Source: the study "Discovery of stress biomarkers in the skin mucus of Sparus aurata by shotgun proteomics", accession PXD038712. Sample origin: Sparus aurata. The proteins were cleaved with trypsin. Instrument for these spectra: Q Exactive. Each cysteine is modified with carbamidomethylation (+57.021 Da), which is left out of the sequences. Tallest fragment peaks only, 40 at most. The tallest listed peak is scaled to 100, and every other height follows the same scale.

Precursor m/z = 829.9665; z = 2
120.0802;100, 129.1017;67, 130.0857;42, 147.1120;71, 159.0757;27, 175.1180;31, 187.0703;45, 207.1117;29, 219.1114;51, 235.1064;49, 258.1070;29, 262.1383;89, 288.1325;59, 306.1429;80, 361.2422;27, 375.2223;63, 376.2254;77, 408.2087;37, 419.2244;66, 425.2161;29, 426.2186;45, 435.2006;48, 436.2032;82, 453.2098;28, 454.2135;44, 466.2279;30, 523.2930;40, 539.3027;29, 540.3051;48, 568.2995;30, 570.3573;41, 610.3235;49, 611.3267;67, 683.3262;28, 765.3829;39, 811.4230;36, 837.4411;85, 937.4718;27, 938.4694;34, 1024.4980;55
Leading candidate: ACGVSRPVIATSVTIK
Confidence: 0.60
Measured neutral mass: 1657.918 Da
Ion assignments: 147.11 y1+ +K, 361.24 y3+ +TI, 129.10 y1-H2O+, 130.09 y1-NH3+